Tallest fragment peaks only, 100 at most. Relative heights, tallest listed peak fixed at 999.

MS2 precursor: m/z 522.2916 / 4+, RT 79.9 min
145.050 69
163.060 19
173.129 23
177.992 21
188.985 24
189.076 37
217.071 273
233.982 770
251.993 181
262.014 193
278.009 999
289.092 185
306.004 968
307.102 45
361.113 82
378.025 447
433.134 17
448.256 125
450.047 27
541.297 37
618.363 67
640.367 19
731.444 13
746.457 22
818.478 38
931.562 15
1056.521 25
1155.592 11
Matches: {"KLPSDVTEGEVISLGLPFGK": "90%"}
Modifications: none
Elemental formula: C95H156N22O30
Backbone bonds with an ion: 8 of 19
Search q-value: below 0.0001
From protein: Polypyrimidine tract-binding protein 1 (Ptbp1, P17225)
Protein's organism: Mus musculus
Order taken from the database: K1-D5, T7-E10, G15-L16, P17-K20
Assigned peaks:
- y4+, 448.256
- b5+, 541.297
- y6+, 618.363
- b6+, 640.367
- y7+, 731.444
- y8+, 818.478
- y9+, 931.562
- b10+, 1056.521
- b11+, 1155.592

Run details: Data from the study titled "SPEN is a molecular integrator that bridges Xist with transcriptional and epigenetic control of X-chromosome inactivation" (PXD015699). This sample is of Mus musculus origin. Sample conditions: material: nuclear extract; extract: GFP-trap immunoprecipitate. Proteins were digested with trypsin. Measured on Q Exactive HF-X (HCD).